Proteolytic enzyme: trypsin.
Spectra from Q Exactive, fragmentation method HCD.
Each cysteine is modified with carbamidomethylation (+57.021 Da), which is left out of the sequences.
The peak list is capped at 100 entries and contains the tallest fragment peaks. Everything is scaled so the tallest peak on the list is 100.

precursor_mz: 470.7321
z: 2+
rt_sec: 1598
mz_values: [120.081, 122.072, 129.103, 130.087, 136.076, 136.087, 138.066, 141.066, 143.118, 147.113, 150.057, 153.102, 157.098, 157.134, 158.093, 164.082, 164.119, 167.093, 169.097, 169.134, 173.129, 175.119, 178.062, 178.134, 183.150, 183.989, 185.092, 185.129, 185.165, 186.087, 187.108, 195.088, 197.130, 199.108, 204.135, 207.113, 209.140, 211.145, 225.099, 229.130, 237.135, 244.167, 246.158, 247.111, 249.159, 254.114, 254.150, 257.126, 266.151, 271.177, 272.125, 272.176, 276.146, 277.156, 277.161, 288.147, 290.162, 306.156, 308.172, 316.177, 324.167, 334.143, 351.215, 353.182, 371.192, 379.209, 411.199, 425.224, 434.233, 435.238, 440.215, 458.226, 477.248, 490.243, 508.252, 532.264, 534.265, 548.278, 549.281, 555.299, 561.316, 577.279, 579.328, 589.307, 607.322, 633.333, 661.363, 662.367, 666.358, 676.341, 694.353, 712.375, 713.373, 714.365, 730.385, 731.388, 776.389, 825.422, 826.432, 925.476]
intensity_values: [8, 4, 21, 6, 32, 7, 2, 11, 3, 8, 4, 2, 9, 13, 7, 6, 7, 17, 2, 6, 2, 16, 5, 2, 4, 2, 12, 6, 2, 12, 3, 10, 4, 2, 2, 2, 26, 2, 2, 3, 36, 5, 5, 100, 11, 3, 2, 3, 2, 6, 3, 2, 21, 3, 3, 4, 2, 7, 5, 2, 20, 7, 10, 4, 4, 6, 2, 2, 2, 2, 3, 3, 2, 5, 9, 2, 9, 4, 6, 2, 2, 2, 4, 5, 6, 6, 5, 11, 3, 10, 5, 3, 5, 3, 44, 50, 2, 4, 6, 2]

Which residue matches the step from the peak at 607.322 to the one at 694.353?
The distance between the peaks is 87.031, which fits the residue mass of serine (S), 87.032.

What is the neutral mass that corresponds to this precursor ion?
939.450 Da, obtained as 2 × (m/z − 1.00728).

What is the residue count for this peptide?
9 residues.

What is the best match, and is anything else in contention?
HVSPSVSPM, secure

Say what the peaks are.
150.06 y1; 209.14 a2; 237.14 b2; 247.11 y2; 254.11 int. SPS-H2O; 272.13 int. SPS; 306.16 b3-H2O; 324.17 b3; 334.14 y3; 371.19 int. VSPS; 490.24 b5-H2O; 508.25 b5; 579.33 a6; 589.31 b6-H2O; 607.32 b6; 666.36 a7; 676.34 b7-H2O; 694.35 b7